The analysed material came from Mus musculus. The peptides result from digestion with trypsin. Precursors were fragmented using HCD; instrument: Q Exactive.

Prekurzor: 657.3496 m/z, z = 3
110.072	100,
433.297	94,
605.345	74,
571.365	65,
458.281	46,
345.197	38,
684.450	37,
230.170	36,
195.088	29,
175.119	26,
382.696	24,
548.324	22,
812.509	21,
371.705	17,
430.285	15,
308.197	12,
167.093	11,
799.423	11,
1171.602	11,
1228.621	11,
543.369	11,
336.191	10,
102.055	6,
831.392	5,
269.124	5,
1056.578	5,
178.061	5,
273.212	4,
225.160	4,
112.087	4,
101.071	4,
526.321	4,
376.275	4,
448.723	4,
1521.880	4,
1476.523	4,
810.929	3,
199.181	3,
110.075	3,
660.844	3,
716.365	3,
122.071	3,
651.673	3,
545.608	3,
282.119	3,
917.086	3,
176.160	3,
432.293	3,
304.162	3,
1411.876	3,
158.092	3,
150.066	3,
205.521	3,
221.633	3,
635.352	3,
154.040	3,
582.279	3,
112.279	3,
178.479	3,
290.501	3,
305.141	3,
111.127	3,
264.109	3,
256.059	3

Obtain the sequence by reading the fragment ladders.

Precursor m/z 657.3496, charge 3+, neutral mass 1969.027 Da.

y ions read from the C-terminal end; the starting point is water plus a proton (19.018):
y1 376.275: +357.257 = K(+229.16)
y2 433.297: +57.022 = G
y3 548.324: +115.027 = D
y4 605.345: +57.021 = G
y6 799.423: +194.078 = a gap that fits G + H (order open)
Step from the last y ion to MH+: 1170.61 = a gap that this step does not resolve

The b ladder begins at 1.007 (a proton) and is read from the N-terminus:
b1 345.197: +344.190 = D with the terminal +229.16
b2 458.281: +113.084 = L/I
b3 571.365: +113.084 = L/I
b4 684.450: +113.085 = L/I
b5 812.509: +128.059 = Q
b7 1056.578: +244.069 = a gap that fits D + E, or M(+15.99) + P (order open)
b8 1171.602: +115.024 = D
b9 1228.621: +57.019 = G

Joining the ladders at b 1228.621 and y 605.345: 137.08 = H

Result: (+229.16)-DLLLQ(244.069 Da)DGHGDGK(+229.16), incomplete where a mass is shown. Mass does not tell L from I, so L stands for either.

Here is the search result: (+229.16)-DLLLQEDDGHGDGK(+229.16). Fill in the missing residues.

ED weighs 244.070, for the gap of 244.069.
The whole peptide comes to 1969.016 Da, against 1969.027 measured.

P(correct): 0.90
Peak assignments:
ion	m/z
imm. Q	101.071
imm. E	102.055
imm. H	110.072
internal GH-CO	167.093
internal GH	195.088
cleaved tag	230.170
b1	345.197
y5 2+	371.705
y1	376.275
a2	430.285
y2	433.297
y7-H2O 2+	448.723
b2	458.281
a3	543.369
y3	548.324
b3	571.365
y4	605.345
precursor-NH3 3+	651.673
b4	684.450
y6	799.423
b5	812.509
b7	1056.578
b8	1171.602
b9	1228.621